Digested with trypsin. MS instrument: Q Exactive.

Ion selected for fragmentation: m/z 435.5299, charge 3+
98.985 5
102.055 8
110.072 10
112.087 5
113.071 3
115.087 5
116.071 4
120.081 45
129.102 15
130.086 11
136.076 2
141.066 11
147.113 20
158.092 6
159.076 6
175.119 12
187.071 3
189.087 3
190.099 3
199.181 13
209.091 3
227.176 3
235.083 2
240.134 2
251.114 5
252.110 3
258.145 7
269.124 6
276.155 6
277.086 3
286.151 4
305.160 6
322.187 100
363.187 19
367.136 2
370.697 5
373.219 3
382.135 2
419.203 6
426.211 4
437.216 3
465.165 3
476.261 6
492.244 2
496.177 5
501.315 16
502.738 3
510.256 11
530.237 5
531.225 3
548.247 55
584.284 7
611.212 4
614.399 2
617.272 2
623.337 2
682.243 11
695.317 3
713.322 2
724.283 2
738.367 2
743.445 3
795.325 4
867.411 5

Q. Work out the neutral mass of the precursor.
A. It is 1303.568 Da, since (m/z − 1.00728) × 3 gives that value.

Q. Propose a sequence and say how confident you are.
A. ADNHEDLFSEK, confident

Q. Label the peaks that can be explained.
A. 102.055 E immonium, 110.072 H immonium, 120.081 F immonium, 129.102 y1-H2O, 130.086 y1-NH3, 147.113 y1, 159.076 a2, 187.071 b2, 258.145 y2-H2O, 276.155 y2, 363.187 y3, 367.136 internal DNH, 382.135 internal HED, 492.244 y4-H2O, 496.177 internal DNHE, 502.738 y8(2+), 510.256 y4, 617.272 y10(2+), 623.337 y5, 682.243 b6, 738.367 y6, 795.325 b7, 867.411 y7

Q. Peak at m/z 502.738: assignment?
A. Ion: y8(2+). m/z: 502.738. Corresponds to the last 8 residues (HEDLFSEK), charge 2+.

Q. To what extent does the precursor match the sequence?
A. Calculated m/z 435.5300 implies an error of -0.1 ppm.

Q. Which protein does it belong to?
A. Uncharacterized protein (LtaPh_1706900, A0A640KEJ8, Leishmania tarentolae), residues 341 to 351.